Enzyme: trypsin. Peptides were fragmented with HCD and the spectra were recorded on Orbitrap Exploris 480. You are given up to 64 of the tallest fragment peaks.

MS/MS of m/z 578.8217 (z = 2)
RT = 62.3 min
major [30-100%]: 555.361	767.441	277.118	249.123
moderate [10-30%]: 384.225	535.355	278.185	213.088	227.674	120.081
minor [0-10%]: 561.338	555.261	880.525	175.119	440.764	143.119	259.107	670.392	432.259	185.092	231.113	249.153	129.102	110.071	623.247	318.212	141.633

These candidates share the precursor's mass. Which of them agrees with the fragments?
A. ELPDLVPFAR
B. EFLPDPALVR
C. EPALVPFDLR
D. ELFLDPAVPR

B fits best.

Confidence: confident
Peak assignments: 175.119 [y1+] | 555.361 [y5+] | 278.185 [y5++] | 670.392 [y6+] | 767.441 [y7+] | 384.225 [y7++] | 880.525 [y8+] | 440.764 [y8++] | 277.118 [b2+] | 259.107 [b2-H2O+] | 249.123 [a2+] | 185.092 [internal PD-CO] | 213.088 [internal PD] | 120.081 [imm F]